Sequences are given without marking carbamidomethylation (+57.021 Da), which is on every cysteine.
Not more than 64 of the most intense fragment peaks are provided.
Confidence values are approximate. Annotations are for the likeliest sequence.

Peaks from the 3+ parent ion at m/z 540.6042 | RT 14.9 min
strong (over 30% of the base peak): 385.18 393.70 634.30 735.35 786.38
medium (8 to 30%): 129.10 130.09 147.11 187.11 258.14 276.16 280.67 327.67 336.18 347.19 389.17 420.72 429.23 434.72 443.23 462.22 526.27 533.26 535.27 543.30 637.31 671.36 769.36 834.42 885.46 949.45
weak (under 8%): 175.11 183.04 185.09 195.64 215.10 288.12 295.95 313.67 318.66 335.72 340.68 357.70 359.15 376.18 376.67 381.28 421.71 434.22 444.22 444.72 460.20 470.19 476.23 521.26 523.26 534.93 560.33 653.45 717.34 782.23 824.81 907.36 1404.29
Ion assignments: 147.11 y1 +K | 276.16 y2 +E | 347.19 y3 +A | 462.22 y4 +D | 533.26 y5 +A | 634.30 y6 +T | 735.35 y7 +T | 834.42 y8 +V | 949.45 y9 +D | 543.30 b5 | 671.36 b6 +Q | 336.18 b6^2 | 786.38 b7 +D | 393.70 b7^2 | 885.46 b8 +V | 443.23 b8^2 | 637.31 b12^2 | 129.10 y1-18 | 130.09 y1-17 | 258.14 y2-18 | 717.34 y7-18 | 327.67 b6-17^2 | 769.36 b7-17 | 385.18 b7-17^2 | 434.22 b8-18^2 | 434.72 b8-17^2 | 534.93 p-17^3 | 187.11 int(DV-28) | 215.10 int(DV) | 288.12 int(TAD) | 359.15 int(TADA) | 389.17 int(TTAD)
Match: KRNSGQDVTTADAEK
Conf.: confident, 99%
Runners-up: -
Error: -0.2 ppm
Share of listed intensity explained: 77%
Cleavages seen: 10 of 14
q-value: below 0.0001
Residues the ladder does not order: K1-G5

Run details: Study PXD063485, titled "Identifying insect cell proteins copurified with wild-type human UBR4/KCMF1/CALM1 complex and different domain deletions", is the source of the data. The biological material was derived from Trichoplusia ni. Recorded for this sample: strain: High Five cells; material: purified recombinant human UBR4/KCMF1/CALM1 complex with copurified insect proteins; extract: HisTrap affinity and size-exclusion purification. Digestion protease: trypsin. The instrument was Orbitrap Exploris 480, and the fragmentation method was HCD.